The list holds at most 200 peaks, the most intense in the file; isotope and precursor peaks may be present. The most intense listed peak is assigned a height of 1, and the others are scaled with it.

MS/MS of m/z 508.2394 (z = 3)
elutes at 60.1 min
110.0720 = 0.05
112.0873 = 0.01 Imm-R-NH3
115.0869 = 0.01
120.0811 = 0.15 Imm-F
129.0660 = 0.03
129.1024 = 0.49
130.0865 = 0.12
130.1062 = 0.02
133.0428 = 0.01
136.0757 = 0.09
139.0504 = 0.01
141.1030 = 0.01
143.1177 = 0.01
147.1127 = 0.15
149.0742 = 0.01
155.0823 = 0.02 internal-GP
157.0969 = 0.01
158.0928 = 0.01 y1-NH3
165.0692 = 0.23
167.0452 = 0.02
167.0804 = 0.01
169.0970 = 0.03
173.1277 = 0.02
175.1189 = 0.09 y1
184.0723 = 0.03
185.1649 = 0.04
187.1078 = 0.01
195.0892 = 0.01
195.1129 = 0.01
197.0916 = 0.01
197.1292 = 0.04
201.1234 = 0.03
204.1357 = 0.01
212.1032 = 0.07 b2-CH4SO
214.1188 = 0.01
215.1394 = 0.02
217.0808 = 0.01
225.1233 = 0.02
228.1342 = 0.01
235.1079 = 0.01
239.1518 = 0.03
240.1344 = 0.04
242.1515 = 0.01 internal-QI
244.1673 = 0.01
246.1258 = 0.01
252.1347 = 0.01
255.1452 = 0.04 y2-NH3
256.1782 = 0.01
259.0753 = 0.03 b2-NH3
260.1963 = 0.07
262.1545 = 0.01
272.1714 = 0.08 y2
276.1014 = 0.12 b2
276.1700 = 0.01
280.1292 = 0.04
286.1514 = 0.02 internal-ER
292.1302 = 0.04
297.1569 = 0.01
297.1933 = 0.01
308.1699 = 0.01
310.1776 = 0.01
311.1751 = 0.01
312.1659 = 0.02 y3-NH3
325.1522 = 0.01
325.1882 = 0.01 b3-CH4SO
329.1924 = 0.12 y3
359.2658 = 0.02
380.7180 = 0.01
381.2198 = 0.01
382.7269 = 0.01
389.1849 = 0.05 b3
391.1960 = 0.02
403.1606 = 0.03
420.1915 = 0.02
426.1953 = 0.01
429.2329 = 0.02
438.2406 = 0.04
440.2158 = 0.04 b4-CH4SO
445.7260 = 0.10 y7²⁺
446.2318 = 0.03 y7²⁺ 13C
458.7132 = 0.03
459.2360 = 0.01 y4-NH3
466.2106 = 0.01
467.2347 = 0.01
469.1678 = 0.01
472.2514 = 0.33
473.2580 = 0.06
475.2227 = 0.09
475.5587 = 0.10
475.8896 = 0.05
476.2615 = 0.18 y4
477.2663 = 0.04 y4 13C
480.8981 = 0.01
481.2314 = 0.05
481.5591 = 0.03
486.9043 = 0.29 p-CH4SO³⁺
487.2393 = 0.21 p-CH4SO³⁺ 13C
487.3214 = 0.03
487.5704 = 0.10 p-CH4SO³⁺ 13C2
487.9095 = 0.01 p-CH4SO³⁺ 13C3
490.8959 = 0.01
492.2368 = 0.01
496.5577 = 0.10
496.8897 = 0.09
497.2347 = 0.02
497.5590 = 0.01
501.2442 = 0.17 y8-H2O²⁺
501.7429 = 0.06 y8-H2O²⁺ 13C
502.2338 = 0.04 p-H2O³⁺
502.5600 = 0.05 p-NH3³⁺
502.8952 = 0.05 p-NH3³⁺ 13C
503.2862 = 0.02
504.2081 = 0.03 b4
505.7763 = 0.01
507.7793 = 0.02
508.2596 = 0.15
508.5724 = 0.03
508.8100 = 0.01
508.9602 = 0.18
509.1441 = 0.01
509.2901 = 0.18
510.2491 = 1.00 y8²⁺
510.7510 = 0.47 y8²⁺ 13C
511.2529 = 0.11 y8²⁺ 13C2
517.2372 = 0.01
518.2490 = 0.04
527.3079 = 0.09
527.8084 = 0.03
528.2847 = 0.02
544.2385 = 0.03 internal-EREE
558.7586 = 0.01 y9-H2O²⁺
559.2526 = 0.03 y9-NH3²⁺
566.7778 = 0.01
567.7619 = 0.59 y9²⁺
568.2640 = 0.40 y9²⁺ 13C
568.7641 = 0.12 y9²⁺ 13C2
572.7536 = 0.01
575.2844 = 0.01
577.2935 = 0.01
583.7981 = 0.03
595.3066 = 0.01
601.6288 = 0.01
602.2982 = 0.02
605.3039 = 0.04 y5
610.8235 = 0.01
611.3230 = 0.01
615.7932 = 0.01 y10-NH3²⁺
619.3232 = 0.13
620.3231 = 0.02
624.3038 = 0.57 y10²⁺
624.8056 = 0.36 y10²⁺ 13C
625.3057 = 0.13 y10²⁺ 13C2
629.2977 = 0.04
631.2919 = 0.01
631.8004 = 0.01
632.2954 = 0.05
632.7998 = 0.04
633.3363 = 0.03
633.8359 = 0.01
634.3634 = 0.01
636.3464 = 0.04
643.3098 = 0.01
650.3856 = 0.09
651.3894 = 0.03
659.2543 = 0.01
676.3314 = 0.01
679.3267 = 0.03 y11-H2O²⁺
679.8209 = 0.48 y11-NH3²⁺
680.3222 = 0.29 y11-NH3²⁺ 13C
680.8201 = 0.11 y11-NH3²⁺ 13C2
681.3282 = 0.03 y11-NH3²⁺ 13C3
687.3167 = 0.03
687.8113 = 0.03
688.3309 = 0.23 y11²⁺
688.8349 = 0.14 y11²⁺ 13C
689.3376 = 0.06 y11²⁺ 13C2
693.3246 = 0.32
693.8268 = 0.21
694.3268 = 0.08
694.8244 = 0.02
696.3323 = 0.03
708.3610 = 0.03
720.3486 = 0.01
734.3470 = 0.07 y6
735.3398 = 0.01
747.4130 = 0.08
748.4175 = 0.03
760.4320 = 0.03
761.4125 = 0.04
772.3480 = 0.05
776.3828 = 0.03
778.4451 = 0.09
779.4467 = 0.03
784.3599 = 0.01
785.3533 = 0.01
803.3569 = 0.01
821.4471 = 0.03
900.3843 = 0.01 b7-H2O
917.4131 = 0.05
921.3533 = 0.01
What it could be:
  M(+15.99)QIDEREEFGPR (0.99)
Modified residues: oxidation on M1; Chemical formula: C63H99N19O23S; Precursor mass error: +5.4 ppm; Matched intensity: 56%; Bond coverage: 11 of 11; Observed mass: 1521.696 Da; Order not fixed by the main ion series: none

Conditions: Organism: Homo sapiens. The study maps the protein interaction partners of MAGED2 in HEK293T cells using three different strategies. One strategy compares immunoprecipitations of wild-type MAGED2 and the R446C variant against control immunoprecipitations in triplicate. Enzyme: trypsin. Fragmentation method: HCD.